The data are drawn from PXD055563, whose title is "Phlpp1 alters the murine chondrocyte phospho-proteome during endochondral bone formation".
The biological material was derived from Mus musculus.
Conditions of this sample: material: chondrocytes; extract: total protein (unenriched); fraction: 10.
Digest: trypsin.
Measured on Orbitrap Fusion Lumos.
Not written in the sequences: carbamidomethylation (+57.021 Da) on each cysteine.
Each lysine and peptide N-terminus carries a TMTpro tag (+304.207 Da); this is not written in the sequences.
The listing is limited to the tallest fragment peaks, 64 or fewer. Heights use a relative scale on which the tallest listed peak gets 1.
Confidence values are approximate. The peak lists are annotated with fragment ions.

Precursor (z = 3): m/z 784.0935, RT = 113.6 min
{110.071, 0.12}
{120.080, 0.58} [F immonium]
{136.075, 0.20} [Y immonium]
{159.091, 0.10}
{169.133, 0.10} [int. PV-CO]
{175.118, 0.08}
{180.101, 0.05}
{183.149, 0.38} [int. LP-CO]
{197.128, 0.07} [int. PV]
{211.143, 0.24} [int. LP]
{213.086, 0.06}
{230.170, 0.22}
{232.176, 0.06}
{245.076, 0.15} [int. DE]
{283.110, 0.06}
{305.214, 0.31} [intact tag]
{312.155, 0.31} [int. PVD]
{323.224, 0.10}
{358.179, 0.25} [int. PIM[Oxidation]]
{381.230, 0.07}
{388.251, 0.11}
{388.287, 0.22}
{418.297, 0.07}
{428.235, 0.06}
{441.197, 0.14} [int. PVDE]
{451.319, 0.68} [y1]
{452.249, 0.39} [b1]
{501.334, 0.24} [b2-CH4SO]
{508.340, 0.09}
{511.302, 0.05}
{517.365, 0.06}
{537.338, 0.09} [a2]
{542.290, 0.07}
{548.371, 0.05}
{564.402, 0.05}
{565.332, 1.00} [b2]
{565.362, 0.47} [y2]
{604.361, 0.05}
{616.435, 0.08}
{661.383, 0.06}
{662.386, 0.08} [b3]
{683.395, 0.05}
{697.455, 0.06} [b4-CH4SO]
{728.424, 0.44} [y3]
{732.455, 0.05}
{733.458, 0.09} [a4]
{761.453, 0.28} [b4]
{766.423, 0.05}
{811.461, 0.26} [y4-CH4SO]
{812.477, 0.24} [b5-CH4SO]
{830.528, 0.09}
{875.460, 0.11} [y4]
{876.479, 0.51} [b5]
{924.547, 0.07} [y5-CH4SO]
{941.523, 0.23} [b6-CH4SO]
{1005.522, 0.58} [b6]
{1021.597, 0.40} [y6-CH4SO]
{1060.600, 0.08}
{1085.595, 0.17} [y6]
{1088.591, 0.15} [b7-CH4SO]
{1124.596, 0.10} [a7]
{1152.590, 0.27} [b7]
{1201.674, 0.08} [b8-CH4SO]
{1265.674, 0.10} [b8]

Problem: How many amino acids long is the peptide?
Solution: 14 amino acid residues.

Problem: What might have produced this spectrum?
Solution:
- M[Oxidation]LPVDEFLPIM[Oxidation]YNK (99%)

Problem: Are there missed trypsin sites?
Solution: No site was missed.